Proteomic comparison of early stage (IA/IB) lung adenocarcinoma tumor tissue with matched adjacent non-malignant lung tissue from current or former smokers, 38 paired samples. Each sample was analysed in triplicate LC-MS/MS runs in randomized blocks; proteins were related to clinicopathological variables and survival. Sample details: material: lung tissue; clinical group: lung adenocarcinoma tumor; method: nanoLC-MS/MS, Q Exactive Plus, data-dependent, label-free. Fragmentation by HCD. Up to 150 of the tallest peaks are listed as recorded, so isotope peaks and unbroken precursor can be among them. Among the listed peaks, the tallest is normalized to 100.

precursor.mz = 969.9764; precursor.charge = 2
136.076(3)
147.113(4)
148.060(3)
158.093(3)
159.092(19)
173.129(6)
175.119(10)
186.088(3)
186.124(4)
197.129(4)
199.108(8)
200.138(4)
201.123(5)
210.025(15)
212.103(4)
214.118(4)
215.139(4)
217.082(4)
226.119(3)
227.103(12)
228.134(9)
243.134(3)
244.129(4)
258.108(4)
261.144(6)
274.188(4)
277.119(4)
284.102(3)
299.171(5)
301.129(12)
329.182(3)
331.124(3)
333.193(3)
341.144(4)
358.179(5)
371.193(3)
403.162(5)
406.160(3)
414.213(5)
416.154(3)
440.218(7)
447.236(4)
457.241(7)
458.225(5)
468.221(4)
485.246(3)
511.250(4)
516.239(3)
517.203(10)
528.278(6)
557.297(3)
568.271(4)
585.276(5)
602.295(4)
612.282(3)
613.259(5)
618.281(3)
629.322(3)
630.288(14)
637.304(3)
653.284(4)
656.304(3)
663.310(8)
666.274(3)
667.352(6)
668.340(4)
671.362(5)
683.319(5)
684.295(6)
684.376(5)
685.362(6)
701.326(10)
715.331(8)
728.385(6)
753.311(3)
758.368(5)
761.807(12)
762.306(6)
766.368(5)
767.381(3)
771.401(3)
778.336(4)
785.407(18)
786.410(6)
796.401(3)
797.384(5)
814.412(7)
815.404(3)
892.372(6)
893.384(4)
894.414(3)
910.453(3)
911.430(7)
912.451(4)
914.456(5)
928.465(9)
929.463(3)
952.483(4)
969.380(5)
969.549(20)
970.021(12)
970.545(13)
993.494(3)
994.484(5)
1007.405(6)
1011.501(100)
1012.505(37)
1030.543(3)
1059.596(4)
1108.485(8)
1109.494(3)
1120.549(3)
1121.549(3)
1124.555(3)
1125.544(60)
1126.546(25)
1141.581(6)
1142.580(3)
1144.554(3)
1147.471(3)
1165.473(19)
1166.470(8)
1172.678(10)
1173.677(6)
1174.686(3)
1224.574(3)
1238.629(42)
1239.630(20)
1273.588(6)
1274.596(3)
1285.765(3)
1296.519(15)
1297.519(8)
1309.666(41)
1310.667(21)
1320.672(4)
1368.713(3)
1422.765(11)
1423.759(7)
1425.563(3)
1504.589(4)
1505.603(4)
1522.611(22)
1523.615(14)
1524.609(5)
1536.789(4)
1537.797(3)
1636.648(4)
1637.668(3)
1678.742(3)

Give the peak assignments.
ion	m/z
y9	1011.501
y10	1125.544
y11	1238.629
y12	1309.666
y9 iso1	1012.505
y10 iso1	1126.546
y12 iso1	1310.667
y11 iso1	1239.630
immonium W	159.092
y7	785.407
b5	630.288
internal PE	227.103
internal WN	301.129
b6	701.326
y1	175.119
b4	517.203
internal NL	228.134
internal PE-CO	199.108
b8-NH3	911.430
b7	814.412
b6-NH3	684.295
a7	786.410
y6	728.385
internal WNL	414.213
y9-NH3	994.484
b7-NH3	797.384
internal NLA	299.171
y8	914.456
b5-NH3	613.259
y5	671.362
b6-H2O	683.319
b3	403.162
y2	274.188
a5	602.295
internal NPE	341.144
y14	1536.789
internal NP	212.103
internal NL-CO	200.138
b2	217.082
internal DWN	416.154
y9-H2O	993.494
b7-H2O	796.401
b5-H2O	612.282
y14 iso1	1537.797
y1-NH3	158.093

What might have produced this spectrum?
TDWNLALNPEGGPNWVR
Reliability: 99%

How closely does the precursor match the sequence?
Theoretical m/z = 969.9765, thus error = -0.1 ppm.